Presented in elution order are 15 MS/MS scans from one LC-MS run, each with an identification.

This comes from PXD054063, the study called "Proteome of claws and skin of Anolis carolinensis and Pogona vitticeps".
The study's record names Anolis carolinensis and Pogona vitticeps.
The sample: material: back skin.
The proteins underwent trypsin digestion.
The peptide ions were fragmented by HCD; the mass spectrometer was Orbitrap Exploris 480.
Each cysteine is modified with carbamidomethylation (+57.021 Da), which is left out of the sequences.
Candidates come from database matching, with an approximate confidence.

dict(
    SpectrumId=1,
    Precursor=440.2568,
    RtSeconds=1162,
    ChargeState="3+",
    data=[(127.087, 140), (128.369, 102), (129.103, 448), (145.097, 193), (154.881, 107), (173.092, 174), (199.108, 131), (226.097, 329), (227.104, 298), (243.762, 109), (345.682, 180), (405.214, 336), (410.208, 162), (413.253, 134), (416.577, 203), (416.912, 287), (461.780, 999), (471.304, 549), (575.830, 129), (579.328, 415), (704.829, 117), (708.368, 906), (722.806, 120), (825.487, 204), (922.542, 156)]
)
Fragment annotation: 461.780 y8++; 471.304 y4; 129.103 y1-H2O; 416.912 y11+++ 13C; 825.487 y7; 416.577 y11+++; 922.542 y8; 413.253 y7++; 575.830 y10++
Suggested sequence: APEVPPEKPARK (prob. 90%)
Molecular formula: C59H99N17O17; Precursor error: +6.1 ppm; Bond coverage: 5 of 11

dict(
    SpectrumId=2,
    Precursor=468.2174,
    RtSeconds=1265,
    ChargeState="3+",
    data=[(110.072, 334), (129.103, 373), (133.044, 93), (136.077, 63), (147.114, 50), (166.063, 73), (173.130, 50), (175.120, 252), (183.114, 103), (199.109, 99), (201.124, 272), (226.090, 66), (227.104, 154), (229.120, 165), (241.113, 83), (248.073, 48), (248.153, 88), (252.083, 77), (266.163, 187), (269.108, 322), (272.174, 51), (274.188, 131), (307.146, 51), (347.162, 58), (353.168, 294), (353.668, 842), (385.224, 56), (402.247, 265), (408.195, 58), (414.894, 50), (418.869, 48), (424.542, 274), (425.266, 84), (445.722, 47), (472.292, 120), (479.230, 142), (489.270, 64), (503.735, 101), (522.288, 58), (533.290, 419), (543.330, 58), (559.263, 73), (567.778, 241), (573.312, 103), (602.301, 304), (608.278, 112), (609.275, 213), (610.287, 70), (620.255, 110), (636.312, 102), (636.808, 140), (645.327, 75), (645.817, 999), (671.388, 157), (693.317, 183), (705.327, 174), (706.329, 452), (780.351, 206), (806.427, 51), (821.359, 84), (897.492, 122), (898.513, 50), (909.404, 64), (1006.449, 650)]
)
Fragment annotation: 1006.449 y8; 533.290 y4; 110.072 imm(H); 269.108 b2; 424.542 y10+++; 402.247 y3; 175.120 y1; 567.778 y9++; 780.351 y6; 693.317 y5; 636.808 y10++ 13C; 274.188 y2; 636.312 y10++; 133.044 imm(C(cam)); 241.113 a2; 559.263 y9-NH3++; 909.404 y7; 347.162 y5++; 385.224 y3-NH3
Suggested sequence: MHKPESCMQVR (prob. 90%)
Molecular formula: C56H95N19O17S3; Precursor error: -0.8 ppm; Bond coverage: 10 of 10
Further peaks fit a co-eluting peptide: LDPEATCK (2+, m/z 467.22): 147.114 y1; 229.120 b2; 307.146 y2; 408.195 y3; 479.230 y4; 608.278 y5; 705.327 y6

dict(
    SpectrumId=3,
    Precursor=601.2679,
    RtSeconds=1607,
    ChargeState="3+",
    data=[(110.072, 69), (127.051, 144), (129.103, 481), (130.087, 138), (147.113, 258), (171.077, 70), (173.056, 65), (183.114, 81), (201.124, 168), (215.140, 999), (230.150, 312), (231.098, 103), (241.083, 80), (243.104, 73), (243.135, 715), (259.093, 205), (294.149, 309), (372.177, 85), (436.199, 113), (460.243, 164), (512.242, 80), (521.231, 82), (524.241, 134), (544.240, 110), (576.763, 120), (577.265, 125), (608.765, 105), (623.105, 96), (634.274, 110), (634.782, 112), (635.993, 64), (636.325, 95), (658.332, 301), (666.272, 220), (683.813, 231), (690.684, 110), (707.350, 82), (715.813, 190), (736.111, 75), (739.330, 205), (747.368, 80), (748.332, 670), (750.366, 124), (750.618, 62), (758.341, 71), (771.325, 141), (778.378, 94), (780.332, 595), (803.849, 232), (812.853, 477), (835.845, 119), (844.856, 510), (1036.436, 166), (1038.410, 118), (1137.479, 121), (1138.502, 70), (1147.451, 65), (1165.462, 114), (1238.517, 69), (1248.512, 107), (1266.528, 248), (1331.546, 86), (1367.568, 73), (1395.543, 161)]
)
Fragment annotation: 215.140 a2; 243.135 b2; 748.332 y12-CH4SO++; 780.332 y12++; 844.856 y13++; 129.103 y1-H2O; 812.853 y13-CH4SO++; 230.150 y2-CH4SO; 294.149 y2; 147.113 y1; 683.813 y11-CH4SO++; 666.272 y10++; 715.813 y11++; 460.243 y4-CH4SO; 771.325 y12-H2O++; 130.087 y1-NH3; 524.241 y4; 577.265 y9-CH4SO++ 13C; 576.763 y9-CH4SO++; 835.845 y13-H2O++; 634.274 y10-CH4SO++; 544.240 y8++; 608.765 y9++; 1331.546 y10; 372.177 b3; 512.242 y8-CH4SO++
Suggested sequence: IEEVDEERYDTEM(ox)K (prob. 99%)
Molecular formula: C74H116N18O32S; Precursor error: +5.3 ppm; Bond coverage: 9 of 13

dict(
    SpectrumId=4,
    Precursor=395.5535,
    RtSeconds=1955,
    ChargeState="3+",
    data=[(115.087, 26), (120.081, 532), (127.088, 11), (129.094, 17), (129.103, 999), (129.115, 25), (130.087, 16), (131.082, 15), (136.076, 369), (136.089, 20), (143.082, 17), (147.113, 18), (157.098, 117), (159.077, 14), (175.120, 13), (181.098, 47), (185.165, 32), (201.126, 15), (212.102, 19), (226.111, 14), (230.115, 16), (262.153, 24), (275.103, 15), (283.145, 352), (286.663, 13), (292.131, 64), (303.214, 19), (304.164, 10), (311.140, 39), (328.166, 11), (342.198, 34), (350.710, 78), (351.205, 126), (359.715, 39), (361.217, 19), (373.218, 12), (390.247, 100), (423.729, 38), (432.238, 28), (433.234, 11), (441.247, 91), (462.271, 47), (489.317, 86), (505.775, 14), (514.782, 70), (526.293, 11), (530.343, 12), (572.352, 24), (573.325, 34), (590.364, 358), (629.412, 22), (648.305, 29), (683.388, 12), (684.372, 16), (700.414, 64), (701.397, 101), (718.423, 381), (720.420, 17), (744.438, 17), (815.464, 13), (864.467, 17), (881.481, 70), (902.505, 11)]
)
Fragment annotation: 129.103 a2; 120.081 imm(F); 718.423 y6; 136.076 imm(Y); 590.364 y5; 283.145 FY-CO internal; 351.205 y6-NH3++; 157.098 b2; 701.397 y6-NH3; 390.247 y3; 441.247 y7++; 489.317 y4; 350.710 y6-H2O++; 514.782 y8++; 881.481 y7; 292.131 YQ internal; 700.414 y6-H2O; 311.140 FY internal; 359.715 y6++; 432.238 y7-H2O++; 129.115 imm(R); 572.352 y5-H2O; 212.102 QT-H2O internal; 303.214 y2; 147.113 y1; 864.467 y7-NH3; 230.115 QT internal; 130.087 y1-NH3; 201.126 TV internal; 505.775 y8-H2O++; 373.218 y3-NH3; 304.164 b3
Suggested sequence: GVFYQTVSRK (prob. 99%)
Molecular formula: C54H85N15O15; Precursor error: +3.1 ppm; Bond coverage: 8 of 9

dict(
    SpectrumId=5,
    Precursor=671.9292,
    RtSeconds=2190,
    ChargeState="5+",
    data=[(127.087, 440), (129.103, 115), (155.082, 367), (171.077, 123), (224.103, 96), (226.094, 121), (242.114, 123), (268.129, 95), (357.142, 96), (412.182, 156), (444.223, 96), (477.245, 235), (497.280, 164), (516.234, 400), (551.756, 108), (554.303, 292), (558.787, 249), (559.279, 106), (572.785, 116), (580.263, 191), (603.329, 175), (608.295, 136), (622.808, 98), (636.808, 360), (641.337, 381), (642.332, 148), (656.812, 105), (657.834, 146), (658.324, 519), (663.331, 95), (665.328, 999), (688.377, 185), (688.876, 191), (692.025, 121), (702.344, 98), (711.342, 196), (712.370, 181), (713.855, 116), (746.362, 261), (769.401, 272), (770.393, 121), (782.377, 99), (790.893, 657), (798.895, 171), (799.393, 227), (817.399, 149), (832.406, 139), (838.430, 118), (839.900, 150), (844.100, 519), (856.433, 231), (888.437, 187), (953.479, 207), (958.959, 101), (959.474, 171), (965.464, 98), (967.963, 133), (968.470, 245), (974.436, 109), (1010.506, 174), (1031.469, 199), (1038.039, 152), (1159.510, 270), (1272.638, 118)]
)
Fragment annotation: 665.328 b13++; 790.893 b16++; 641.337 y7; 636.808 b12++; 554.303 y6; 1031.469 b10; 711.342 y8-NH3; 497.280 y5; 412.182 PGEQ internal; 839.900 y19++; 242.114 PGS internal; 1272.638 b12; 713.855 b14++; 572.785 b11++; 656.812 b13-NH3++; 782.377 b16-NH3++; 965.464 y22++; 444.223 b8++; 224.103 PGS-H2O internal
Suggested sequence: GM(ox)KGHRGFSGLQGPPGPPGSPGEQGPSGSSGPAGPR (prob. 90%)
Molecular formula: C141H219N47O47S; Precursor error: +5.5 ppm; Bond coverage: 11 of 35

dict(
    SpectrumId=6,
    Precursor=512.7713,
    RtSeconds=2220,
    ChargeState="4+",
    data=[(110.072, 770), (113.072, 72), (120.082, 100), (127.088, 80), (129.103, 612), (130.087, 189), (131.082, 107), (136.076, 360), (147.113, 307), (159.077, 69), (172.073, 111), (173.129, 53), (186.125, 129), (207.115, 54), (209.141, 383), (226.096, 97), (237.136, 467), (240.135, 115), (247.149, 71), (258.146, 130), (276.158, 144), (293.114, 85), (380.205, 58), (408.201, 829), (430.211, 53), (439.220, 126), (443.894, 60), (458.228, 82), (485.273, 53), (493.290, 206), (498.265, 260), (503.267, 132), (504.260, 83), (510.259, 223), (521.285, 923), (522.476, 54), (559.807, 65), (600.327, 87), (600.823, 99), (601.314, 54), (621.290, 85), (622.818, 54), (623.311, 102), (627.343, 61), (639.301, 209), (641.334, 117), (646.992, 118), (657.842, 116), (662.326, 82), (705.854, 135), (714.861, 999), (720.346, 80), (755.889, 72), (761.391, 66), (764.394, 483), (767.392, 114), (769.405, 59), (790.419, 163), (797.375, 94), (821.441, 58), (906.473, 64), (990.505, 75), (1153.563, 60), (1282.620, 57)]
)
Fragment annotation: 714.861 y11++; 521.285 b5; 408.201 b4; 110.072 imm(H); 129.103 y1-H2O; 764.394 y12++; 237.136 b2; 209.141 a2; 136.076 imm(Y); 147.113 y1; 510.259 y4; 639.301 y5; 493.290 a5; 130.087 y1-NH3; 276.158 y2; 705.854 y11-H2O++; 503.267 b9++; 258.146 y2-H2O; 439.220 y3; 641.334 b11++; 657.842 y10++; 767.392 y6; 172.073 GN internal; 600.327 y9++; 621.290 y5-H2O; 293.114 YE internal; 504.260 b5-NH3; 755.889 y12-NH3++; 761.391 b13-NH3++; 559.807 b10++; 906.473 y15++; 380.205 a4
Suggested sequence: HVGNIVNDRLYKEAYEK (prob. 99%)
Molecular formula: C91H142N26O28; Precursor error: +3.6 ppm; Bond coverage: 14 of 16

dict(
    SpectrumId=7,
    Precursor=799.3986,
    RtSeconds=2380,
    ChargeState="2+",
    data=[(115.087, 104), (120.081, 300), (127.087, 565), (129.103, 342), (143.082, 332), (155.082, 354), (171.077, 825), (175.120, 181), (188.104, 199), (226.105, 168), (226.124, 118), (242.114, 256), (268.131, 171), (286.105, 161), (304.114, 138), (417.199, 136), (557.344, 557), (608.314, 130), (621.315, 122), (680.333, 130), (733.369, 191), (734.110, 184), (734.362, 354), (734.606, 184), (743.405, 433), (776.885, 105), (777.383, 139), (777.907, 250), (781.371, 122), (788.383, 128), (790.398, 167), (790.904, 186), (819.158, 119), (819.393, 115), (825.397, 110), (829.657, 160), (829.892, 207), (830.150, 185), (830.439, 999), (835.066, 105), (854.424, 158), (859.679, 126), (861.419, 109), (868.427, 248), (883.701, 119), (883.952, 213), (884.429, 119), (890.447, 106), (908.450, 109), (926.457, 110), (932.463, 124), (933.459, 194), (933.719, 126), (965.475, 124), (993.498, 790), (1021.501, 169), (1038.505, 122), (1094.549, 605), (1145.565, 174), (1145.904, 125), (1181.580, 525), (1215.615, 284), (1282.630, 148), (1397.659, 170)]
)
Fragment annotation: 830.439 y8; 993.498 y9; 1094.549 y10; 557.344 y5; 1181.580 y11; 743.405 y7; 175.120 y1; 1397.659 y13; 286.105 SDT-H2O internal; 1282.630 y12; 304.114 SDT internal; 417.199 b4
Suggested sequence: LSDTSTYSGEPTALR (prob. 90%)
Molecular formula: C67H108N18O27; Precursor error: +12.2 ppm; Bond coverage: 9 of 14

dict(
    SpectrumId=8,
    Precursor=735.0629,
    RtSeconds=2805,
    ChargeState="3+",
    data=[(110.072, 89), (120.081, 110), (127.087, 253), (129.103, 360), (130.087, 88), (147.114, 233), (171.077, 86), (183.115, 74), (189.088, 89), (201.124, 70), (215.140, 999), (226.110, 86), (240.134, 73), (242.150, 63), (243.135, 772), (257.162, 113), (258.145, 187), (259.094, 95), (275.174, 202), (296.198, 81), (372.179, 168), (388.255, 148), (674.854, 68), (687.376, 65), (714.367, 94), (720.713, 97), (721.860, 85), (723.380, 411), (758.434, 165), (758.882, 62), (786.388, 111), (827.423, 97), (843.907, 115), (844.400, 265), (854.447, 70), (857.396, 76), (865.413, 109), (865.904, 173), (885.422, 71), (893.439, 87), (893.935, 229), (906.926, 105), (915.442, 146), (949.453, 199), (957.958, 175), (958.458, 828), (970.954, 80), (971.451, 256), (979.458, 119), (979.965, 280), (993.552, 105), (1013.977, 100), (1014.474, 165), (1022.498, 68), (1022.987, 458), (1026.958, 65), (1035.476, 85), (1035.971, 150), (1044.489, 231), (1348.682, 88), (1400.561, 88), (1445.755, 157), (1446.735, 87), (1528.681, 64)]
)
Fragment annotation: 215.140 b2; 723.380 y12++; 129.103 y1-H2O; 147.114 y1; 758.434 b7; 1445.755 y12; 120.081 imm(F); 993.552 y8; 827.423 y14++; 714.367 y12-H2O++; 110.072 imm(H); 130.087 y1-NH3; 296.198 b3-H2O; 674.854 y11++
Suggested sequence: LTVVHHAPPEETTLRPMFK (prob. 90%)
Molecular formula: C100H159N27O27S; Precursor error: +2.2 ppm; Bond coverage: 6 of 18

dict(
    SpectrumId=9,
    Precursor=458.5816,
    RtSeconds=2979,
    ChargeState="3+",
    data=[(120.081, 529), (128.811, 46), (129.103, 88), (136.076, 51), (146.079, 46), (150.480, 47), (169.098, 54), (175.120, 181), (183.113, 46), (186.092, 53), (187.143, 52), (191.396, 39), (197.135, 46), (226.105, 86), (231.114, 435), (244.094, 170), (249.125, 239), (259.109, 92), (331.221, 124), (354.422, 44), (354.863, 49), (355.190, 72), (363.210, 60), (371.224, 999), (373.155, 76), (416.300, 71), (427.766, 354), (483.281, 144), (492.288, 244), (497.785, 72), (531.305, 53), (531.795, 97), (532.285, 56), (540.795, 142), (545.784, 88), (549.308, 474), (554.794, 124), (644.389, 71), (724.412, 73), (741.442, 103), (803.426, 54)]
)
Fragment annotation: 371.224 y6++; 120.081 imm(F); 549.308 y9++; 427.766 y7++; 492.288 y8++; 249.125 a2; 175.120 y1; 244.094 NE internal; 483.281 y8-H2O++; 540.795 y9-NH3++; 331.221 y2; 741.442 y6; 259.109 b2-H2O; 373.155 b3-H2O; 724.412 y6-NH3; 644.389 y5; 169.098 PA internal
Suggested sequence: EFNELPAIERR (prob. 99%)
Molecular formula: C60H96N18O19; Precursor error: +9.5 ppm; Bond coverage: 7 of 10

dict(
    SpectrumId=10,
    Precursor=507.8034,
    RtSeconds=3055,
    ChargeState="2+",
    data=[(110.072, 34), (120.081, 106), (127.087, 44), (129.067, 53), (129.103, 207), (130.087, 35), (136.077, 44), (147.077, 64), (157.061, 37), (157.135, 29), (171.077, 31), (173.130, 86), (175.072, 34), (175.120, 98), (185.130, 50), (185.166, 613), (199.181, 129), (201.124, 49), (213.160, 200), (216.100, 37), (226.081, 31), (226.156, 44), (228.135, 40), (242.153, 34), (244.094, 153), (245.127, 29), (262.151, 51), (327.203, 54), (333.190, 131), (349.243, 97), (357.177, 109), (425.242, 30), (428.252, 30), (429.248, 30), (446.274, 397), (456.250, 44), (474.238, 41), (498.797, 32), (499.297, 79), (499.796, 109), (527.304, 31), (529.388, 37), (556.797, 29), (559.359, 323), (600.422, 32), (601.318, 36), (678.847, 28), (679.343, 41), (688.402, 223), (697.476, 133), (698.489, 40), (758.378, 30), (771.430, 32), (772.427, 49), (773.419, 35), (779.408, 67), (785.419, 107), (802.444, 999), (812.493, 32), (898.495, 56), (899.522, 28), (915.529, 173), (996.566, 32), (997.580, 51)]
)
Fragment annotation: 802.444 y7; 185.166 a2; 446.274 y4; 559.359 y5; 688.402 y6; 213.160 b2; 915.529 y8; 244.094 NE internal; 333.190 y3; 357.177 LNE internal; 785.419 y7-NH3; 175.120 y1; 898.495 y8-NH3; 327.203 b3; 262.151 y2; 185.130 LA internal; 456.250 b4; 228.135 LN internal; 216.100 NE-CO internal; 498.797 prec-H2O++; 226.081 NE-H2O internal; 428.252 a4; 429.248 y4-NH3; 245.127 y2-NH3; 157.135 LA-CO internal
Suggested sequence: VLNEILASR (prob. 99%)
Molecular formula: C44H79N13O14; Precursor error: +5.2 ppm; Bond coverage: 8 of 8

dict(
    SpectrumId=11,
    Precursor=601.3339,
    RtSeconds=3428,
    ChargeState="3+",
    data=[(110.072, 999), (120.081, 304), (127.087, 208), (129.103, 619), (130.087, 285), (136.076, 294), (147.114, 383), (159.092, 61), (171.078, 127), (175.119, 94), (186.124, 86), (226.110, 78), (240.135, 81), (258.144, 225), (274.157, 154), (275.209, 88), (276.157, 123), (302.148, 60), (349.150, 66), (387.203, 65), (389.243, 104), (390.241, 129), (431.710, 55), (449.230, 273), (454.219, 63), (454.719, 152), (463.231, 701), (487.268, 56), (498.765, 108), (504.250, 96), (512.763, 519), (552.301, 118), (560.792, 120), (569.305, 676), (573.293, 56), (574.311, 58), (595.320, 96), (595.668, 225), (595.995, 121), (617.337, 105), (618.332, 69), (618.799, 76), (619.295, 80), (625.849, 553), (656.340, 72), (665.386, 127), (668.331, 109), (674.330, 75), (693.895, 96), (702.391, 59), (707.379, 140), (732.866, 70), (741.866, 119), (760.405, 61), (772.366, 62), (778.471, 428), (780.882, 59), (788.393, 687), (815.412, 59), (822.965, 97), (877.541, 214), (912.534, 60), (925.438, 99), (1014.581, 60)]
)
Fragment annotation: 110.072 imm(H); 463.231 b8++; 788.393 b7; 569.305 b10++; 129.103 y1-H2O; 625.849 b11++; 512.763 b9++; 778.471 y6; 147.114 y1; 136.076 imm(Y); 130.087 y1-NH3; 258.144 y2-H2O; 877.541 y7; 454.719 b8-NH3++; 707.379 b12++; 390.241 LLY internal; 665.386 y5; 276.157 y2; 560.792 b10-NH3++; 552.301 y4; 617.337 b11-NH3++; 389.243 y3; 925.438 b8; 595.320 prec-H2O+++; 504.250 b9-NH3++; 656.340 b6-H2O; 387.203 b3; 454.219 b8-H2O++; 1014.581 y8; 573.293 b5
Suggested sequence: RTEVSTNHVLLYLEK (prob. 99%)
Molecular formula: C80H132N22O25; Precursor error: +3.6 ppm; Bond coverage: 10 of 14

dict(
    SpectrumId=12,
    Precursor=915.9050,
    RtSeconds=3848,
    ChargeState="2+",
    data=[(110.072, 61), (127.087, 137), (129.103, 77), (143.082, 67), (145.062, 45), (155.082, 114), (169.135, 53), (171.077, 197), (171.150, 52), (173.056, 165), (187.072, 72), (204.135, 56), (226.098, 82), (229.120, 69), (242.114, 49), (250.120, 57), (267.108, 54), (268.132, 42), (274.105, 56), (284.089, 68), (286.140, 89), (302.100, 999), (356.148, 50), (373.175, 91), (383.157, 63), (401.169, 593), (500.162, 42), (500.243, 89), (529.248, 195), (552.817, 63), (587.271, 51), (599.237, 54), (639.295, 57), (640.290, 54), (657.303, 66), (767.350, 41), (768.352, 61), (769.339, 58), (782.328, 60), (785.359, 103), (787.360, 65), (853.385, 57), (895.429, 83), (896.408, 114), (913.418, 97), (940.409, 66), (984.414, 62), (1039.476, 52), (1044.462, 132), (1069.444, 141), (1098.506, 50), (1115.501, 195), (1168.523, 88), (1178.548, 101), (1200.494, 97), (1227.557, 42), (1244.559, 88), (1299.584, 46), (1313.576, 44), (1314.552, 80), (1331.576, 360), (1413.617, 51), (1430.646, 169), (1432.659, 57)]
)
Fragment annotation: 302.100 b3; 401.169 b4; 1331.576 y11; 529.248 y4; 1115.501 y9; 1430.646 y12; 173.056 b2; 1044.462 y8; 896.408 y7-NH3; 785.359 y6; 913.418 y7; 373.175 a4; 500.243 b5; 286.140 GEV internal; 1244.559 y10; 1314.552 y11-NH3; 187.072 GE internal; 229.120 EV internal; 284.089 b3-H2O; 657.303 y5; 787.360 b8; 383.157 b4-H2O; 110.072 imm(H); 769.339 b8-H2O; 639.295 y5-H2O; 274.105 a3; 267.108 HE internal; 1413.617 y12-NH3; 587.271 b6; 145.062 a2; 1313.576 y11-H2O; 268.132 GEV-H2O internal; 767.350 y6-H2O
Suggested sequence: DGEVVSEAMQQQHEML (prob. 99%)
Molecular formula: C74H119N21O29S2; Precursor error: +1.7 ppm; Bond coverage: 11 of 15

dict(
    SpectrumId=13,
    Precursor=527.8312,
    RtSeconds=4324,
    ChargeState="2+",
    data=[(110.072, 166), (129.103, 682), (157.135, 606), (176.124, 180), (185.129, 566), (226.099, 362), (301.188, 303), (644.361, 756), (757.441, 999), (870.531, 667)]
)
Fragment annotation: 757.441 y7; 644.361 y6; 129.103 y1-H2O; 870.531 y8; 157.135 a2; 185.129 b2; 301.188 y3
Suggested sequence: ALILTEIGPK (prob. 90%)
Molecular formula: C49H87N11O14; Precursor error: +4.2 ppm; Bond coverage: 4 of 9

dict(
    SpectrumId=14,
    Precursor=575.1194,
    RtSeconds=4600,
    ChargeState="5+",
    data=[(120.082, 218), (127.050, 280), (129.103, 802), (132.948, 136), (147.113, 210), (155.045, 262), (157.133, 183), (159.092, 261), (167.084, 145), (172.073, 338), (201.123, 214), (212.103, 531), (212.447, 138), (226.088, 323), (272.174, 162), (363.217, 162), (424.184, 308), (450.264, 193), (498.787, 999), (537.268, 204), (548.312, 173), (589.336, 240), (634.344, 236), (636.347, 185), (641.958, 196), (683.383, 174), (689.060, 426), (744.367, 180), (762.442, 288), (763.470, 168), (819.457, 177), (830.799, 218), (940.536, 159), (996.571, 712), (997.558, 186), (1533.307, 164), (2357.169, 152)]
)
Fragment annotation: 498.787 y8++; 129.103 y1-H2O; 996.571 y8; 212.103 NP internal; 689.060 y17+++; 172.073 b2; 424.184 PNPD internal; 762.442 y6; 155.045 b2-NH3; 159.092 imm(W); 589.336 y15+++; 634.344 y5; 147.113 y1; 537.268 PNPDI internal; 450.264 y7++; 819.457 y14++; 548.312 y9++; 363.217 PHK internal
Suggested sequence: GNPNPDIVWLKNSDIIVPHKYPNIK (prob. 90%)
Molecular formula: C133H207N35O36; Precursor error: +5.7 ppm; Bond coverage: 10 of 24

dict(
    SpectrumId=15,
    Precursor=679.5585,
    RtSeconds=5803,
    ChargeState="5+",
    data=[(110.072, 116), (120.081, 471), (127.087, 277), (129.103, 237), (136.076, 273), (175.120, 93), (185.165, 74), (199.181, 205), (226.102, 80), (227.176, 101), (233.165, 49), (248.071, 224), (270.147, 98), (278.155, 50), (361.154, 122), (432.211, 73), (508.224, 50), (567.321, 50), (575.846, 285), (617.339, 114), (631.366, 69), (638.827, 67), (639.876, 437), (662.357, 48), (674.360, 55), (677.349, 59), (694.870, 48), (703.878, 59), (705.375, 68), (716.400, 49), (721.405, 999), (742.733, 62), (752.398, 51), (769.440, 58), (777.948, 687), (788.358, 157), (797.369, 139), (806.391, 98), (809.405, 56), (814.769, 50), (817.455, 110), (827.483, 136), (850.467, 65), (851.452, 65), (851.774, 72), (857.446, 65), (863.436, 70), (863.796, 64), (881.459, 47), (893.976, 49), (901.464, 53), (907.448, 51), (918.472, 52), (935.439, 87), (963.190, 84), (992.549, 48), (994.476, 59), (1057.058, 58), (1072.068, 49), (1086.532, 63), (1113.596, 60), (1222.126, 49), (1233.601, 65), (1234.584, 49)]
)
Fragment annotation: 721.405 y12++; 777.948 y13++; 120.081 imm(F); 639.876 y11++; 575.846 y10++; 136.076 imm(Y); 248.071 b2; 199.181 IL-CO internal; 788.358 b14-H2O++; 797.369 b14++; 827.483 y14++; 361.154 b3; 110.072 imm(H); 227.176 IL internal; 806.391 b7; 175.120 y1; 631.366 y11-NH3++; 769.440 y13-NH3++; 508.224 b4
Suggested sequence: SCLFGQLPKFQDGDFVLYQSNAILRHLAR (prob. 90%)
Molecular formula: C154H237N43O42S; Precursor error: +3.2 ppm; Bond coverage: 11 of 28